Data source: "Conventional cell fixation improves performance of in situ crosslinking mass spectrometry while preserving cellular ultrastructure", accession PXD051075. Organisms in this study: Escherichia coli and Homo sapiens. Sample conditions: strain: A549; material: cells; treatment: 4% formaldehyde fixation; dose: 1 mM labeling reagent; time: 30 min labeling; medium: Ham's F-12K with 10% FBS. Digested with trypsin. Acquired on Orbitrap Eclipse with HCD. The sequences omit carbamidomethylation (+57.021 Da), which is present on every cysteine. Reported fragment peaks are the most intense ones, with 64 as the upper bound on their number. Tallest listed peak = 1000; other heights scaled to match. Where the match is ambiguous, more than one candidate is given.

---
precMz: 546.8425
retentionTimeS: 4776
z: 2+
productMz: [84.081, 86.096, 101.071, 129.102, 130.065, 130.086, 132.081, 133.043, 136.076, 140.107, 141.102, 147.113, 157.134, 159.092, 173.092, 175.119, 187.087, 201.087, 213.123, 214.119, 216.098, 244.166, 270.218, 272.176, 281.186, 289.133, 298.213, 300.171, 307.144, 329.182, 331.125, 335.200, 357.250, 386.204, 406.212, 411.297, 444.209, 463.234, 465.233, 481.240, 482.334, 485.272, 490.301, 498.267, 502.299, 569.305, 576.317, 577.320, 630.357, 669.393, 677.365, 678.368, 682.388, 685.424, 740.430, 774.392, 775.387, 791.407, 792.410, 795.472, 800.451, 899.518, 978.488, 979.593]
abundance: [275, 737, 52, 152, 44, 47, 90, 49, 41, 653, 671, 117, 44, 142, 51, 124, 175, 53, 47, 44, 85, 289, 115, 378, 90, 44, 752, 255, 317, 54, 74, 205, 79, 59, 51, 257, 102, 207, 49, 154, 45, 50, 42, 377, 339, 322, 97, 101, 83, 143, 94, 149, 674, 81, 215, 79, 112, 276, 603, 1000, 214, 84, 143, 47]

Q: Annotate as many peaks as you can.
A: Imm-L/I = 86.096, y1 = 175.119, a2 = 270.218, b2-NH3 = 281.186, b2 = 298.213, b3 = 411.297, y4-NH3 = 481.240, int(K(+56.03)IIA) = 482.334, y8²⁺ = 490.301, y4 = 498.267, y5 = 569.305, y6 = 682.388, y7 = 795.472, y8 = 979.593

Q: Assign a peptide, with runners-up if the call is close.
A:
#1 IK(+56.03)IIAPPER (confidence 90%)

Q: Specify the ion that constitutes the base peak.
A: m/z 795.472 is y7: the last 7 residues (IIAPPER), charge 1+.

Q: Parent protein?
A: Actin, cytoplasmic 2 (ACTG1, P63261, Homo sapiens), residues 327 to 335; it is shared, with other genes numbering 6.

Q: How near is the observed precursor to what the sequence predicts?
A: We calculate m/z 546.8424, so the error is +0.2 ppm.

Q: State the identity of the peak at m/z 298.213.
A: The ion b2 gives the peak at m/z 298.213; it corresponds to the first 2 residues (IK), charge 1+.